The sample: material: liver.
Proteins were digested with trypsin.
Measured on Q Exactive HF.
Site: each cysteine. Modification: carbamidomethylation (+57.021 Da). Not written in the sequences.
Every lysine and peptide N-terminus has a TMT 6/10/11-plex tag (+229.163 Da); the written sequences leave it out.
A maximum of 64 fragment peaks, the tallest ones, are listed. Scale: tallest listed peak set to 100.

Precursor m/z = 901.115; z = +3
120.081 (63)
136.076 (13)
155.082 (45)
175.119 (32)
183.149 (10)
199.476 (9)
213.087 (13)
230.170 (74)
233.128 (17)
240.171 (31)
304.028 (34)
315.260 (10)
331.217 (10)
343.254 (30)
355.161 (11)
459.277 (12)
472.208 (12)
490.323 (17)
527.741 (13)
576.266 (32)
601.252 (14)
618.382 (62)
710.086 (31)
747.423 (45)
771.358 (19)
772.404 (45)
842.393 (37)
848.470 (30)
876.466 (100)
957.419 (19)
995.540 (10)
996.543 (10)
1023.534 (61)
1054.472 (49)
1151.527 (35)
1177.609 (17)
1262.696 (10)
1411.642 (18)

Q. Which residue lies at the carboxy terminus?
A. The residue is arginine (R).

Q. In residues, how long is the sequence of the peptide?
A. Number of residues: 21.

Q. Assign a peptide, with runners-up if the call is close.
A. LFQEEFPGIPYPPDAAVECHR - 0.99

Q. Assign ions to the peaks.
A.
* 120.081 = imm. F
* 136.076 = imm. Y
* 155.082 = int(PG)
* 175.119 = y1
* 213.087 = int(PD)
* 230.170 = cleaved tag
* 315.260 = a1
* 343.254 = b1
* 355.161 = int(PDAA)
* 472.208 = y3
* 490.323 = b2
* 527.741 = y9++
* 576.266 = y10++
* 601.252 = y4
* 618.382 = b3
* 747.423 = b4
* 771.358 = y6
* 842.393 = y7
* 848.470 = a5
* 876.466 = b5
* 957.419 = y8
* 995.540 = a6
* 996.543 = a6 isotope
* 1023.534 = b6
* 1054.472 = y9
* 1151.527 = y10
* 1177.609 = b8
* 1411.642 = y12

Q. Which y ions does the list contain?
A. y1, y3, y4, y6, y7, y8, y9, y10 and y12.

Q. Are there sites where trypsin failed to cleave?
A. Zero.

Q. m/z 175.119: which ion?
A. m/z: 175.119 | Ion: y1 | Description: the last residue (R), charge 1+

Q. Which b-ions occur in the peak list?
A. b1, b2, b3, b4, b5, b6 and b8.